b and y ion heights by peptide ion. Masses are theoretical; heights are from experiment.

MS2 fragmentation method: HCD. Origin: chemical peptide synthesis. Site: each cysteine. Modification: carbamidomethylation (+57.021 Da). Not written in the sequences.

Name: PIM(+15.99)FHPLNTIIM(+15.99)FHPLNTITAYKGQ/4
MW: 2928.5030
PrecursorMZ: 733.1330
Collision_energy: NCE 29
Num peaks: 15
147.076 100 y1
211.144 44 b2
332.193 25 y3
426.725 30 b7++
483.747 21 b8++
495.256 18 y4
566.293 31 y5
590.813 14 b10++
642.307 51 b5
667.341 82 y6
717.369 69 b18+++
852.444 19 b7
875.453 32 y15++
1039.541 18 y18++
1075.550 33 b18++

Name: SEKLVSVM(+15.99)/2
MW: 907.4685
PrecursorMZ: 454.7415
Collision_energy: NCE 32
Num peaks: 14
166.053 100 y1
217.082 6 b2
265.122 10 y2
322.684 1 b6++
345.177 4 b3
352.154 5 y3
451.222 2 y4
458.261 13 b4
557.329 8 b5
564.306 1 y5
644.361 8 b6
692.401 7 y6
743.430 3 b7
821.444 1 y7

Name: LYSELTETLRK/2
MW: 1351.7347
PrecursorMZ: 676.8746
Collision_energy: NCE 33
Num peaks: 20
147.113 2 y1
277.155 27 b2
303.214 4 y2
364.187 8 b3
374.222 1 y6++
416.298 4 y3
430.764 5 y7++
493.229 7 b4
495.285 4 y8++
517.346 14 y4
538.801 21 y9++
606.313 1 b5
620.333 16 y10++
646.388 19 y5
747.436 58 y6
860.520 37 y7
989.563 21 y8
1076.595 100 y9
1206.636 1 b10
1239.658 12 y10